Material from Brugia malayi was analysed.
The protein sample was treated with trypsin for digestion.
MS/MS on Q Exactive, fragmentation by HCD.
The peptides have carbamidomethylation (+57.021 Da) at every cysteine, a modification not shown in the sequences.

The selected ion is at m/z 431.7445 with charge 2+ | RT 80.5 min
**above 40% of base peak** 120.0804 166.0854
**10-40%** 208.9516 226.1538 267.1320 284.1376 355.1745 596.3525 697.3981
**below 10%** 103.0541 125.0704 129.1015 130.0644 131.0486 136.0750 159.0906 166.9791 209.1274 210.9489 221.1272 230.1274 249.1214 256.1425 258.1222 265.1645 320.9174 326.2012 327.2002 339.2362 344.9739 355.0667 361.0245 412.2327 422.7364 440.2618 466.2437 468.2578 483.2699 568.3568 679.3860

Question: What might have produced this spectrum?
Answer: KPWALTF, high

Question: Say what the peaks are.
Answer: 166.0854: y1, 267.1320: y2, 226.1538: b2, 412.2327: b3, 483.2699: b4, 596.3525: b5, 697.3981: b6, 249.1214: y2-H2O, 209.1274: b2-NH3, 466.2437: b4-NH3, 679.3860: b6-H2O, 568.3568: a5, 422.7364: precursor-H2O++, 230.1274: internal WA-CO, 256.1425: internal PW-CO, 258.1222: internal WA, 284.1376: internal PW, 355.1745: internal PWA, 468.2578: internal PWAL, 120.0804: Imm-F, 159.0906: Imm-W